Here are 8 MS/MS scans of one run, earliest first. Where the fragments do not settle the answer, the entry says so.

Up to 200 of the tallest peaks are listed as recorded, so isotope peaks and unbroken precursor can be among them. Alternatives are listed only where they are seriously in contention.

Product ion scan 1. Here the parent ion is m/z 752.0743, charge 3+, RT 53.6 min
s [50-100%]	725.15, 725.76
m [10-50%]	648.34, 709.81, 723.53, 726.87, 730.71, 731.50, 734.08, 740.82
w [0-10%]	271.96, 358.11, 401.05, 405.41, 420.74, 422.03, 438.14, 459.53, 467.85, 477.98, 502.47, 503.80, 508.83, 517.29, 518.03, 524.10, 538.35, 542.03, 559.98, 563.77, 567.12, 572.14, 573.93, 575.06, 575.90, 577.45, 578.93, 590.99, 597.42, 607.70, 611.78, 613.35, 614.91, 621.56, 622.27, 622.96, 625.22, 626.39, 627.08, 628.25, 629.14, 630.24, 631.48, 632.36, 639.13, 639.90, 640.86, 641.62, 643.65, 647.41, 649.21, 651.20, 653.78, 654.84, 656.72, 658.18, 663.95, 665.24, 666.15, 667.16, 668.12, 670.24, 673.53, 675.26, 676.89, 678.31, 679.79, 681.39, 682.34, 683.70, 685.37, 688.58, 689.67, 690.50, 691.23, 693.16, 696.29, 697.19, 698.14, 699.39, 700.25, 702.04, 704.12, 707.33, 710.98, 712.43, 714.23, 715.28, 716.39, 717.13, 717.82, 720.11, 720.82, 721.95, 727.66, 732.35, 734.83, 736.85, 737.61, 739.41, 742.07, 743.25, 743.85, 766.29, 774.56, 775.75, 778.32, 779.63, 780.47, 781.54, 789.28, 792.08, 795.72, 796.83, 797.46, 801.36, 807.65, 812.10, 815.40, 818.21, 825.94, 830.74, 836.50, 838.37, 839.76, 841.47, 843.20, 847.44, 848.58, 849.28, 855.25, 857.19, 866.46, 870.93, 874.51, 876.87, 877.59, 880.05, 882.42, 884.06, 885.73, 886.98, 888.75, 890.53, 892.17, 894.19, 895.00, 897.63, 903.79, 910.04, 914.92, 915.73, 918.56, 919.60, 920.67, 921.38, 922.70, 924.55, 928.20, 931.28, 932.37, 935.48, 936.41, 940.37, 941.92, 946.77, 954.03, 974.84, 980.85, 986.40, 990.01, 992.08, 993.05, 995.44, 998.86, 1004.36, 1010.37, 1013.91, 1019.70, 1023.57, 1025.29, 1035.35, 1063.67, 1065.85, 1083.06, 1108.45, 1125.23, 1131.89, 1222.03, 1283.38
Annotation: y6 696.29, y8 +DI 924.55, y13 2+ 725.76, b12 2+ 723.53, b17 2+ 992.08, y13-H2O 2+ 716.39
Putative IDs:
1. NLLNRH[+57.0215]EVILADIASHEPR (long shot, 25%)
2. [+57.0215]-NLLNRHEVILADIASHEPR (long shot, 25%)
3. NLLNRHE[+57.0215]VILADIASHEPR (long shot, 5%)
The site of the modification is ambiguous.

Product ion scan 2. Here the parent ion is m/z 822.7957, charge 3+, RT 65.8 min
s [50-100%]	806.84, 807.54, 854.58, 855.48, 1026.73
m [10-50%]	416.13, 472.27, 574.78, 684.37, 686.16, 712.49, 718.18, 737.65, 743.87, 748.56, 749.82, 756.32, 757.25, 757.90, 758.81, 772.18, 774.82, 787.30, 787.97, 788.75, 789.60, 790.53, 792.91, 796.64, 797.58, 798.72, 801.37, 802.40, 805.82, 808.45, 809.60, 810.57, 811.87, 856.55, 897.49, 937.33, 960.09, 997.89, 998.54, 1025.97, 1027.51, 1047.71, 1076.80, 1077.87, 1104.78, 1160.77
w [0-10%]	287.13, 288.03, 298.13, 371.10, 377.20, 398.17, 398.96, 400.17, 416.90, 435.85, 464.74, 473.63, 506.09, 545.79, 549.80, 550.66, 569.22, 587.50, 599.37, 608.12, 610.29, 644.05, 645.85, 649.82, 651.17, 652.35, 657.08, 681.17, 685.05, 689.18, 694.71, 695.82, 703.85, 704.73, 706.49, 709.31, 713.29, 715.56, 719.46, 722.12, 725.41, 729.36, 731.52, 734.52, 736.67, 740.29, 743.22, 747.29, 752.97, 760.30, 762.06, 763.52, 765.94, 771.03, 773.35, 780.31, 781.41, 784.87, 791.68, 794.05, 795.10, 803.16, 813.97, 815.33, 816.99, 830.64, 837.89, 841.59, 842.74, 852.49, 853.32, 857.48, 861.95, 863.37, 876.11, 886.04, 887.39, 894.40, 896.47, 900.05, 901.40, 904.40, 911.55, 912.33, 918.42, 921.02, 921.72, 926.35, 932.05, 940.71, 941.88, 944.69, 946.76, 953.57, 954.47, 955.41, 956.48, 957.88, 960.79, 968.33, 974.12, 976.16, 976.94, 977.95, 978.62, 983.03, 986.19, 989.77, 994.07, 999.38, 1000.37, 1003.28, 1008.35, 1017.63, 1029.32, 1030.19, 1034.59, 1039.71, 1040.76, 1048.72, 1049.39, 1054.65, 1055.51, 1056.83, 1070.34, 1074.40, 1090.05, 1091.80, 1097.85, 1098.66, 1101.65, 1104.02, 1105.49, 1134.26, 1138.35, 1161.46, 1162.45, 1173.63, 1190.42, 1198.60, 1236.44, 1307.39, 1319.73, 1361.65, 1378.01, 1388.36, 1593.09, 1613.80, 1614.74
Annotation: -
Putative IDs: no peptide assigned

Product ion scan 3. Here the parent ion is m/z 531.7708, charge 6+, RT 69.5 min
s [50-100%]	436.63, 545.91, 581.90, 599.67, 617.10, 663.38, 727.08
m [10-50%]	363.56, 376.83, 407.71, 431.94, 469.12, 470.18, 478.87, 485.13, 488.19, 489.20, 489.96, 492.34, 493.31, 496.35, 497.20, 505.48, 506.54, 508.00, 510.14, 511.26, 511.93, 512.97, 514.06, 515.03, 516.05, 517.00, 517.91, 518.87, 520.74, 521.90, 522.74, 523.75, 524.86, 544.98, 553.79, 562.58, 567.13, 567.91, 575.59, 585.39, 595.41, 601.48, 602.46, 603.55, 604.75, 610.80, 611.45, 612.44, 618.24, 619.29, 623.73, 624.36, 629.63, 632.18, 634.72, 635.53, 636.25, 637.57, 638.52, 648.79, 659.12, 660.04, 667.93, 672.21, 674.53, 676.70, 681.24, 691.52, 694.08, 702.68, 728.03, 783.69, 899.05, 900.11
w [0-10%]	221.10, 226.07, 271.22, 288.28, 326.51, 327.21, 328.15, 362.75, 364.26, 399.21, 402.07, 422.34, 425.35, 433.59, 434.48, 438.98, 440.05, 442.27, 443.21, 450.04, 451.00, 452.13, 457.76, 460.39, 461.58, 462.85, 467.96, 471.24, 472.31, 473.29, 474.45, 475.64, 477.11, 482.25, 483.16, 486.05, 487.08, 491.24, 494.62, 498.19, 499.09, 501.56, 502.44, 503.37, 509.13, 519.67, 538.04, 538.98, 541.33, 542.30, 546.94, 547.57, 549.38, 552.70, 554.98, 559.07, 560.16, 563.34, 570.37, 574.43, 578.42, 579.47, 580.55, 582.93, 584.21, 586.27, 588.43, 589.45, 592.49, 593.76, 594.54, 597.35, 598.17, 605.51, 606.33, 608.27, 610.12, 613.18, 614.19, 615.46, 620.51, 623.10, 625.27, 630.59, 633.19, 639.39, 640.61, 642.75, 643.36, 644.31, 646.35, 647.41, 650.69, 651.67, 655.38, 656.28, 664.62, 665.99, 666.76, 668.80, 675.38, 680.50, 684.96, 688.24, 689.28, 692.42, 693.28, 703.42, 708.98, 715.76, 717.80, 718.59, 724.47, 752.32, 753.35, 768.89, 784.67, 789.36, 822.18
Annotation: y2 +LR 288.28, y3 +H 425.35, y5 +AV 595.41, b7 2+ 436.63, b14 2+ 899.05, b14 3+ 599.67, b15 3+ +P 632.18, y17 3+ or y12 2+ 610.80
Putative IDs:
1. FILREDPAYLHYYDPAGGEDPLGAVHLR via the M+1 peak (very likely, 90%)
Theoretical neutral mass: 3183.5778 Da

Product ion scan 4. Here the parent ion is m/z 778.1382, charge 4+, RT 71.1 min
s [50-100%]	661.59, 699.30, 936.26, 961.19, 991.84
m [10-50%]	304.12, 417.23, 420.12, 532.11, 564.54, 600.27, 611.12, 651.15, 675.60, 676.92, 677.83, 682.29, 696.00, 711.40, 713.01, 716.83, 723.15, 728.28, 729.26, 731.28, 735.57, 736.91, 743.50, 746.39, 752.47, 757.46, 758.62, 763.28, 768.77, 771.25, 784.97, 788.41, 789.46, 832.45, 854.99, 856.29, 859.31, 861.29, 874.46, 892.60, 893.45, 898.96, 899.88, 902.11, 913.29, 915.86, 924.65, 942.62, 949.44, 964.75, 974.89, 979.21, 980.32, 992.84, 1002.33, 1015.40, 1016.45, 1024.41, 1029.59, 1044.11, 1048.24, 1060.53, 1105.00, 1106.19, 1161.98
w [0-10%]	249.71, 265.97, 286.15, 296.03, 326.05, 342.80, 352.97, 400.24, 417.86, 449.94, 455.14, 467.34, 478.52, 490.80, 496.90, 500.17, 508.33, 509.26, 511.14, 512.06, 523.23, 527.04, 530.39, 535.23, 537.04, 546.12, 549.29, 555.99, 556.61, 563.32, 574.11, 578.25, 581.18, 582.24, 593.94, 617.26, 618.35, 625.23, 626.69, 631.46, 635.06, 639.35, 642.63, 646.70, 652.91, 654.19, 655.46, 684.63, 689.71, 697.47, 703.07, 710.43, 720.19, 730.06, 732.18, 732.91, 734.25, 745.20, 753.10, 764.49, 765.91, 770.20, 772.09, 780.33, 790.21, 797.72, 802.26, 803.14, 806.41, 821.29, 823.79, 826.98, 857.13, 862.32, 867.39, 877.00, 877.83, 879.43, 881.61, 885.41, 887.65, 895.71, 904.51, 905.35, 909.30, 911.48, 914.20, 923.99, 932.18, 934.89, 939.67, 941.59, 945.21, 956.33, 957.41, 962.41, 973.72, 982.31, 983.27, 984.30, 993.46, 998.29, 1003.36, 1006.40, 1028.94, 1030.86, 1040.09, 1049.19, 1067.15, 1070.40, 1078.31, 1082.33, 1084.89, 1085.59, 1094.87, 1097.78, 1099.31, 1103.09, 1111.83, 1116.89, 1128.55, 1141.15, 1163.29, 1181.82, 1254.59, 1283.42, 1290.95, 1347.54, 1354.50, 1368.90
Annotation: y2 +ER 304.12, y3 +I 417.23, y5 +SL 617.26, y6 +N 731.28, y7 +G 788.41, y9 +NL 1015.40, y9 2+ 508.33, y10 +I 1128.55, y21 3+ 752.47, b7 856.29, b11 1283.42, b12 +A 1354.50, b12 2+ 677.83, b16 2+ 913.29, b18 3+ +GV 661.59, b19 2+ +I 1048.24, b20 2+ +N 1105.00, b26 3+ 936.26, b27 3+ +E 979.21, y5-NH3 600.27, b19 3+ or a6 699.30, b18 2+ or y27 3+ 991.84, y6 iso1 732.18, y7 iso1 789.46, b7 iso1 857.13, y9 iso1 1016.45
Putative IDs:
1. HQAFENEVNGR[+0.9840]AEQVDGVINLGNSLIER (toss-up, 55%)
2. HQAFENEVN[+0.9840]GRAEQVDGVINLGNSLIER (long shot, 15%)
3. HQAFEN[+0.9840]EVNGRAEQVDGVINLGNSLIER (long shot, 10%)
4. HQ[+0.9840]AFENEVNGRAEQVDGVINLGNSLIER (long shot, 5%)
The site of the modification is ambiguous.

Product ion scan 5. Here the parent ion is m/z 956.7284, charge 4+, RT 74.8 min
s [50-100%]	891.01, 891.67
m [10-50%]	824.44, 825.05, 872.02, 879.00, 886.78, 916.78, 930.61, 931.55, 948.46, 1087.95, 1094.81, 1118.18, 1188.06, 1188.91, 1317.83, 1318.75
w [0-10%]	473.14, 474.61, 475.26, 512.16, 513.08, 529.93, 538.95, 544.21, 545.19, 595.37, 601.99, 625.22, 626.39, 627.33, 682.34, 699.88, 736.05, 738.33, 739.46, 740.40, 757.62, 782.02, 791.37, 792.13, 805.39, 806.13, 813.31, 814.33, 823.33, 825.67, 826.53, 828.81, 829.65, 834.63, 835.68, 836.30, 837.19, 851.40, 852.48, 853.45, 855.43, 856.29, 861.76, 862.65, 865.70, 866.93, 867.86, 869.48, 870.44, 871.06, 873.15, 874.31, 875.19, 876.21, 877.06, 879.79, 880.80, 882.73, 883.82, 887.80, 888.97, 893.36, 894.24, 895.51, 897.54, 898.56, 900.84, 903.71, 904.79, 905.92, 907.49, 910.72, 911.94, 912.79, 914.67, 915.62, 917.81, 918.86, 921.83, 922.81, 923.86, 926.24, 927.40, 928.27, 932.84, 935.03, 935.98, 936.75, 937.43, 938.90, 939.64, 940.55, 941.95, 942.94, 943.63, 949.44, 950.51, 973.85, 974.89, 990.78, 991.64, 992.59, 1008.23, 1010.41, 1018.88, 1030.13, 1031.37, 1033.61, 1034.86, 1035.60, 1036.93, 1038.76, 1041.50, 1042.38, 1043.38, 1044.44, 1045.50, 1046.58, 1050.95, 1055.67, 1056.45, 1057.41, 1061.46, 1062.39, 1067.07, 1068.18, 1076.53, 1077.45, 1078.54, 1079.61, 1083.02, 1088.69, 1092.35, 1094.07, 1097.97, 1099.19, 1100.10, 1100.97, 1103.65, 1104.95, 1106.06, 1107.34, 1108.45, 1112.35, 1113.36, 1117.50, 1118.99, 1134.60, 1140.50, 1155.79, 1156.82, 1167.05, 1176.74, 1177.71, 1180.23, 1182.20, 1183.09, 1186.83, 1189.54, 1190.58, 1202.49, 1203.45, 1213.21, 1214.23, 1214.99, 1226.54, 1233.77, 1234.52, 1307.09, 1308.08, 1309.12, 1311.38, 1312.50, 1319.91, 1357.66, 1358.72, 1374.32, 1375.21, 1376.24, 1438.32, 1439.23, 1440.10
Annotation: y4 512.16, y6 +LI 738.33, y8 +PL 948.46, y9 +Q 1076.53, y30 3+ 1094.07, b5 544.21, b11 1202.49, b17 2+ 921.83, b25 2+ 1317.83, b25 3+ 879.00, b26 3+ +L 916.78, b27 2+ +Q 1438.32, b31 3+ 1104.95, y8-H2O 930.61, b8-H2O 813.31, b33 3+ or y33 3+ 1188.06, b5 iso1 545.19, y6 iso1 739.46, y8-H2O iso1 931.55, y8 iso1 949.44, b11 iso1 1203.45
Putative IDs:
1. DFPIAN[+0.9840]GDRQSPVDIDTATAQHDPALQPLLISYDK via the M+1 peak (very likely, 90%)
Theoretical neutral mass: 3821.8748 Da

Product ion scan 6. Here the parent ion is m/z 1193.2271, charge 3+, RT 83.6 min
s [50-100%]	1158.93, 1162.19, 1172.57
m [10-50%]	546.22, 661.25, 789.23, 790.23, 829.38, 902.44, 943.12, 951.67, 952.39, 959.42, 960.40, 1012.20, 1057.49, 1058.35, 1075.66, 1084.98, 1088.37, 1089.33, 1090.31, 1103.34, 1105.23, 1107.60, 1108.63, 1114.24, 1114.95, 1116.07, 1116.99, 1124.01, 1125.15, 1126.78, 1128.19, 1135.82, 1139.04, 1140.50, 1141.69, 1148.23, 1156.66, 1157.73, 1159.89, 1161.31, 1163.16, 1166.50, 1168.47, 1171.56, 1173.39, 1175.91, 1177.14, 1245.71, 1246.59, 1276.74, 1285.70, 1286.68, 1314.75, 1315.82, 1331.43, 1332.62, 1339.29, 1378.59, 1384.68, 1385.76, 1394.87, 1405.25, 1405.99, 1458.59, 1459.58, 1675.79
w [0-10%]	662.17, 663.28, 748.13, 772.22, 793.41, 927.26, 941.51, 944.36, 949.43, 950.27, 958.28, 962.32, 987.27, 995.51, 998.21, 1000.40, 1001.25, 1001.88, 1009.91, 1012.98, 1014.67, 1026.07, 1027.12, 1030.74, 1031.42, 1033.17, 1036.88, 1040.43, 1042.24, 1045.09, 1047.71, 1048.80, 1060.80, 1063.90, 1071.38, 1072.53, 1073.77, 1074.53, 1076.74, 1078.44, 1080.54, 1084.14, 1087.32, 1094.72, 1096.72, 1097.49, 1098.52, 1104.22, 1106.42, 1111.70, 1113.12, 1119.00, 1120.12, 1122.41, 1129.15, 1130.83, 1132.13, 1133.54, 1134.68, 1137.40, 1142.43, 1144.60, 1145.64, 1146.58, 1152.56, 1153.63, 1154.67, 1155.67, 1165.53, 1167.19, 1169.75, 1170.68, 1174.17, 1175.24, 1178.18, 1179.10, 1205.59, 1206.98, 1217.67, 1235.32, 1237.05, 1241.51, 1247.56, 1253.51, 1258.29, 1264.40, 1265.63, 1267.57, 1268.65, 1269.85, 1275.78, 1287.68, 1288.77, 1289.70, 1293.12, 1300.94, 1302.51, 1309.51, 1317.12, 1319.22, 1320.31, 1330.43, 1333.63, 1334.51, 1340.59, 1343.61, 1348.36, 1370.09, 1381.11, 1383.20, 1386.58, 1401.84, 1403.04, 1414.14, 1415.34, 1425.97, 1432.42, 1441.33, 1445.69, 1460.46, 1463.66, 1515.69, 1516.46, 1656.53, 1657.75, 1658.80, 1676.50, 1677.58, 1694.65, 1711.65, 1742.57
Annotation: y5 546.22, y6 +N[+0.9840] 661.25, y7 +Q 789.23, y8 +L 902.44, y9 +G 959.42, y10 +E 1088.37, y12 +NE 1331.43, y14 +YY 1657.75, y18 2+ 1057.49, y19 2+ +L 1114.24, y24 2+ 1314.75, y25 2+ +Q 1378.59, y26 2+ +A 1414.14, b9 949.43, b11 +GT 1107.60, b15 1463.66, b17 +LV 1675.79, b26 2+ 1394.87, b27 2+ +Q 1458.59, b13-NH3 1246.59, y14 2+ or b17-H2O 2+ 829.38, y16 2+ or b19-H2O 2+ 951.67, y6 iso1 662.17, y7 iso1 790.23, b9 iso1 950.27, y9 iso1 960.40, y10 iso1 1089.33, b13-NH3 iso1 1247.56
Putative IDs:
1. VVTTFDSAQGTVGSLLVDEYYNEEGLQN[+0.9840]GEGQR via the M+1 peak (very likely, 90%)
Theoretical neutral mass: 3575.6540 Da

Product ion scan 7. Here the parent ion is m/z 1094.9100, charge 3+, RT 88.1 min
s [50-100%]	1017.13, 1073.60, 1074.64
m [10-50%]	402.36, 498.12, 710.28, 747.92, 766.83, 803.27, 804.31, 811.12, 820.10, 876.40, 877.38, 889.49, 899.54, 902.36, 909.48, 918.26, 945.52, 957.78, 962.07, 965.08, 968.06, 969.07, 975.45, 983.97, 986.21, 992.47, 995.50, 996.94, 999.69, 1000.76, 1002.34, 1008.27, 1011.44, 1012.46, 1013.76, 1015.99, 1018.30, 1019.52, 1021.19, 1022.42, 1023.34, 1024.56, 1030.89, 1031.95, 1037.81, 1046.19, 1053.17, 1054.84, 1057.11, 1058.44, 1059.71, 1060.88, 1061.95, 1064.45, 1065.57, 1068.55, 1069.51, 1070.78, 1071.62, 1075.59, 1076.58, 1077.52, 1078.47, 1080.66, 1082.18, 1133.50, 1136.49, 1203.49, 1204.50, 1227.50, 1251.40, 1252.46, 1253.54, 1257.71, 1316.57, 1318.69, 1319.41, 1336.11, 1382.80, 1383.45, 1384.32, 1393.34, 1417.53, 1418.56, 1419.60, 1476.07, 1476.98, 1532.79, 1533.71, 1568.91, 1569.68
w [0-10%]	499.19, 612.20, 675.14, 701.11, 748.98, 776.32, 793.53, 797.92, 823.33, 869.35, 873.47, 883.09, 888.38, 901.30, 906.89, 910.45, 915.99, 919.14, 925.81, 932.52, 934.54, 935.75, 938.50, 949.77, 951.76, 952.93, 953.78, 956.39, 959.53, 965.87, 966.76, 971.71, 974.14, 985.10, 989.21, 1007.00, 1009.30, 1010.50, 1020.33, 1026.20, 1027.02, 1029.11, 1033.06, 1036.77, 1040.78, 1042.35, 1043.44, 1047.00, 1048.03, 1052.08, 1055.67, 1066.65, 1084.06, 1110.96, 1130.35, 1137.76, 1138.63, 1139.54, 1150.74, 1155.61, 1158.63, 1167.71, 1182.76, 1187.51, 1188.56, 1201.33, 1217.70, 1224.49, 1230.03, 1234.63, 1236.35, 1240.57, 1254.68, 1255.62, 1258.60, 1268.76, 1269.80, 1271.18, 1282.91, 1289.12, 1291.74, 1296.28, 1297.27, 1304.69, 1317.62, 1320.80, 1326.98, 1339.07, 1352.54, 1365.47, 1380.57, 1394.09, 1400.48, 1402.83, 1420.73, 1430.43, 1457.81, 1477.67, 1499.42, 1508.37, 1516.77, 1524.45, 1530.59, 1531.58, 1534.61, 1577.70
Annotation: y7 803.27, y8 +D 918.26, y9 +V 1017.13, y10 +W 1203.49, y11 +L 1316.57, y12 +T 1417.53, y13 +L 1530.59, y18 2+ 1015.99, y19 2+ +D 1073.60, y22 2+ +SLL 1230.03, b4 498.12, b5 +N 612.20, b7 +PN 823.33, b10 +SLL 1136.49, b11 +D 1251.40, b16 2+ 876.40, b24 2+ 1382.80, b27 2+ +GEN 1532.79, y8 iso1 919.14, y9 iso1 1018.30, y10 iso1 1204.50, b11 iso1 1252.46, y11 iso1 1317.62
Putative IDs:
1. IRVENPNSLLDQSTALLTLWVDREGENAK via the M+1 peak (very likely, 85%)
Theoretical neutral mass: 3280.7052 Da

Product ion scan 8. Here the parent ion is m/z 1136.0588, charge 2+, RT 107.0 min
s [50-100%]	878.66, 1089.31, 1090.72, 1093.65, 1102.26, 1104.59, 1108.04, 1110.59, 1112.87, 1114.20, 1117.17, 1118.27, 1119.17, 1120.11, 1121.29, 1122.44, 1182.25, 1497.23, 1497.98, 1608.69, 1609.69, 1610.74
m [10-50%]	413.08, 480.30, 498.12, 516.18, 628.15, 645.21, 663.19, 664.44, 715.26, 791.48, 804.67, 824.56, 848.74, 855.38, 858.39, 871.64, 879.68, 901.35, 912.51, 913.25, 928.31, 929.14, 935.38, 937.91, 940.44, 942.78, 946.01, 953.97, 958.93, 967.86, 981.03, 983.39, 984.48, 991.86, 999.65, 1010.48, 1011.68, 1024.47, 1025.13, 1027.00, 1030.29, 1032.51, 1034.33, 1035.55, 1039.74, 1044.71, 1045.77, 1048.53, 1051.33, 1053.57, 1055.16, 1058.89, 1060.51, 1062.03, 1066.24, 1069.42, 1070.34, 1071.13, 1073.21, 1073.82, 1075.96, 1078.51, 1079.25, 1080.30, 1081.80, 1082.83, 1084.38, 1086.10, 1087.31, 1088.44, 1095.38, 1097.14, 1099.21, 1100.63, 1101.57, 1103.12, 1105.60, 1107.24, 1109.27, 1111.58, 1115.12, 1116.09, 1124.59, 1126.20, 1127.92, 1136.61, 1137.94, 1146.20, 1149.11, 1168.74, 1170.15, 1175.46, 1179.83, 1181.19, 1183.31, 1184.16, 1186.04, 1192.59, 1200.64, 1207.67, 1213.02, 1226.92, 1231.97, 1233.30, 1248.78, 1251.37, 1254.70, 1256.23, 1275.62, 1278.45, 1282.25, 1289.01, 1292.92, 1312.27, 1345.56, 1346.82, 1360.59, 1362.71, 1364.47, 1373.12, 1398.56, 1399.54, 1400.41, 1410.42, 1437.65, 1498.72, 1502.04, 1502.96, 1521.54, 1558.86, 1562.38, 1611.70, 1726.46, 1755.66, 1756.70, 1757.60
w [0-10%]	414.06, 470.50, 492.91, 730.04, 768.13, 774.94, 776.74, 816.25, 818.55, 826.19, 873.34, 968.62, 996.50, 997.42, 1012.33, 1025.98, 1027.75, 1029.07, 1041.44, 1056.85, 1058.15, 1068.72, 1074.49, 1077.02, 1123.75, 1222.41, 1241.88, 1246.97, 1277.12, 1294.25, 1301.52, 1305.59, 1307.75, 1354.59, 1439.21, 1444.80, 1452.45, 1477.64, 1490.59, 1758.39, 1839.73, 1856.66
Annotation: -
Putative IDs: no reliable match

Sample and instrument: The sample was digested using trypsin. Precursor fragmentation: CID. Fragment masses are of low resolution, good to about 0.5 m/z.